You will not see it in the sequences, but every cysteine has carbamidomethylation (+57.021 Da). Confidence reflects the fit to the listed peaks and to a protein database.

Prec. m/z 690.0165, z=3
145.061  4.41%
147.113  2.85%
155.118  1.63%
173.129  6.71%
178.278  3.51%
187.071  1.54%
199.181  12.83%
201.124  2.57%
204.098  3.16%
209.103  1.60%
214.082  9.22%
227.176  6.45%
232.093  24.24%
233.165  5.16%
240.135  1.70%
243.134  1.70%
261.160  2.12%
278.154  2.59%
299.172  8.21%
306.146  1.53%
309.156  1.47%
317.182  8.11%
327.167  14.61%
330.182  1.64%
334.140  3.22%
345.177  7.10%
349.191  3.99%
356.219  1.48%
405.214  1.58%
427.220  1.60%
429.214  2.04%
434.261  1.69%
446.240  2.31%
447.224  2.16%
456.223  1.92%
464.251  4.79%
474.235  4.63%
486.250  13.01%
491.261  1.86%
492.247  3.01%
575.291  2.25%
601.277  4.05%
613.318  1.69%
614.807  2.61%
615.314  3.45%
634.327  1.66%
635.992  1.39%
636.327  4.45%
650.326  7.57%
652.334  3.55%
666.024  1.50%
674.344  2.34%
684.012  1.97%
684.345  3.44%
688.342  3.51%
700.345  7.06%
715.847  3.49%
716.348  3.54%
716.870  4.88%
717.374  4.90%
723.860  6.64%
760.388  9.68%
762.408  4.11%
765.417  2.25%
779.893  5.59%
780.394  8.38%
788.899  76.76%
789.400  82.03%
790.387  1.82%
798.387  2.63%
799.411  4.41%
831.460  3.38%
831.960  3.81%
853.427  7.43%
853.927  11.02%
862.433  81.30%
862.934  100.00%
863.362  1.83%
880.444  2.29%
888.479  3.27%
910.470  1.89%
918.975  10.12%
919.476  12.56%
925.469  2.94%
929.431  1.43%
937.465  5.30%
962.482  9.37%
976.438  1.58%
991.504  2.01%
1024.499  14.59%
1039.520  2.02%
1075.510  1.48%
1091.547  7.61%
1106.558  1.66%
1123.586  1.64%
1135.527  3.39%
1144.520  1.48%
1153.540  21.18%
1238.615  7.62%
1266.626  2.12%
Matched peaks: [(147.113, "y1"), (278.154, "y2"), (349.191, "y3"), (486.250, "y4"), (601.277, "y5"), (700.345, "y6"), (799.411, "y7"), (962.482, "y8"), (716.870, "y12 2+"), (760.388, "y13 2+"), (788.899, "y14 2+"), (862.433, "y15 2+"), (918.975, "y16 2+"), (145.061, "b2"), (232.093, "b3"), (345.177, "b4"), (492.247, "b5"), (1106.558, "b11"), (779.893, "y14-H2O 2+"), (853.427, "y15-H2O 2+"), (853.927, "y15-NH3 2+"), (910.470, "y16-NH3 2+"), (214.082, "b3-H2O"), (327.167, "b4-H2O"), (474.235, "b5-H2O"), (204.098, "a3"), (317.182, "a4"), (464.251, "a5"), (684.012, "prec-H2O 3+"), (684.345, "prec-NH3 3+"), (173.129, "SL-CO internal"), (201.124, "SL internal"), (209.103, "HA internal"), (233.165, "LF-CO internal"), (261.160, "LF internal"), (405.214, "GSLF internal"), (717.374, "y12 2+ isotope"), (780.394, "y14-H2O 2+ isotope"), (789.400, "y14 2+ isotope"), (862.934, "y15 2+ isotope"), (919.476, "y16 2+ isotope")]
Best match: SGSLFGSSRVQYVVDHAMK
Match probability: 99%
Molecular formula: C90H142N26O28S
Theoretical neutral mass: 2067.0208 Da
Explained intensity: 73%
Bonds covered: 14 of 18
Protein: Anaphase-promoting complex subunit 1 (ANAPC1, Q9H1A4)
Location: 227-245
Probably mixed in: LLESGDLSMSSIK (2+), giving b2 227.176, b3 356.219, y4 434.261, y6 652.334, y7 765.417, y8 880.444, y9 937.465, y10 1024.499, y11 1153.540, y12 1266.626

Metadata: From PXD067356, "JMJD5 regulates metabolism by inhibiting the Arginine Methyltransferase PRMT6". Species in the dataset: Homo sapiens and Mus musculus. Conditions of this sample: genotype: JMJD5 wild type. Proteins were subjected to digestion with trypsin. Fragment spectra were generated by HCD and measured on Orbitrap Fusion Lumos.